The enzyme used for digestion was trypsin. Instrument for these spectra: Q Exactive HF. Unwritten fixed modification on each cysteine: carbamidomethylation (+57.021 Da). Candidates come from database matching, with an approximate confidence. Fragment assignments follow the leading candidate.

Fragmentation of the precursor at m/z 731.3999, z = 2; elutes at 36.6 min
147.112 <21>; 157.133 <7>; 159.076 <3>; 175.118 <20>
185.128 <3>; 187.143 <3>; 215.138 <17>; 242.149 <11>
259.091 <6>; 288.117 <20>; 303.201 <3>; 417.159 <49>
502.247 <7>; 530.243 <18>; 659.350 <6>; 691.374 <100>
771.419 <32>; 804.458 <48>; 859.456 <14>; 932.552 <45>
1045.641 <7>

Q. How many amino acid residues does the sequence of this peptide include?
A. Number of residues: 14.

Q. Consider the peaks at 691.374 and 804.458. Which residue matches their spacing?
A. The residue matching the gap of 113.084 is leucine or isoleucine (L/I), residue mass 113.084.

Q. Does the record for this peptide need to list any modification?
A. Nope.

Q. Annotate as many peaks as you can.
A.
147.112 y1
303.201 y3
691.374 y7
804.458 y8
932.552 y9
1045.641 y10
159.076 b2
288.117 b3
417.159 b4
530.243 b5
771.419 b7
502.247 a5
259.091 internal EE

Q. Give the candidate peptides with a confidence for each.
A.
- TGEEIKIPAGYGVK | 99%